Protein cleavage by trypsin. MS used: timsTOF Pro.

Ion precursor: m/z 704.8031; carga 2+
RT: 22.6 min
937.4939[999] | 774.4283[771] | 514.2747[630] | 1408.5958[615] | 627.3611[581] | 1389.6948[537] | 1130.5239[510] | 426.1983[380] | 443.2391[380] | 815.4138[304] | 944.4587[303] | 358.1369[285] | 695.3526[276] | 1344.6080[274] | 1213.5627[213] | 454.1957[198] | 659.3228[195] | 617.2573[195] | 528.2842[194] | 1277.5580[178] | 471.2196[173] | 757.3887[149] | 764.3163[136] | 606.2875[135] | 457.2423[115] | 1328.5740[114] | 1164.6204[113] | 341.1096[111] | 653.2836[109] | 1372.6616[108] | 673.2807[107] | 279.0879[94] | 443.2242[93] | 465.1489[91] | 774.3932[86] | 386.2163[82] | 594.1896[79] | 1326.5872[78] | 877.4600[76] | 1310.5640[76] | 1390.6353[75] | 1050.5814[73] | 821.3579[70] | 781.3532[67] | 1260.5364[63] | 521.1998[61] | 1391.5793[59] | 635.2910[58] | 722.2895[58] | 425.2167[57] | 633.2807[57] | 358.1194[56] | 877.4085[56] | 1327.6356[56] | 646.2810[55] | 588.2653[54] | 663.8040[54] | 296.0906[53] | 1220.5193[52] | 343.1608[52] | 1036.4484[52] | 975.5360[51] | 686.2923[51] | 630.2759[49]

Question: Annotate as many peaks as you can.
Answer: {"457.2423": "y3 +FYK", "528.2842": "y4 +A", "659.3228": "y5 +M", "815.4138": "y7 +GV", "944.4587": "y8 +E", "1130.5239": "y10 +GE", "1277.5580": "y11 +M(+15.99)", "465.1489": "b4", "594.1896": "b5 +E", "1213.5627": "y11-CH4SO", "1260.5364": "y11-NH3", "630.2759": "y11-H2O^2", "1408.5958": "parent"}

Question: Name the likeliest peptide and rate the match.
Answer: MM(+15.99)GEEGVMAFYK, 95%; M(+15.99)MGEEGVMAFYK, 5%
Looks chimeric with: QDNIYFIAGPNR/2 at m/z 704.36, with b3 358.1369, y3 386.2163, y4 443.2391, b4 471.2196, y5 514.2747, y6 627.3611, y7 774.4283, b6 781.3532, y8 937.4939, y9 1050.5814, y10 1164.6204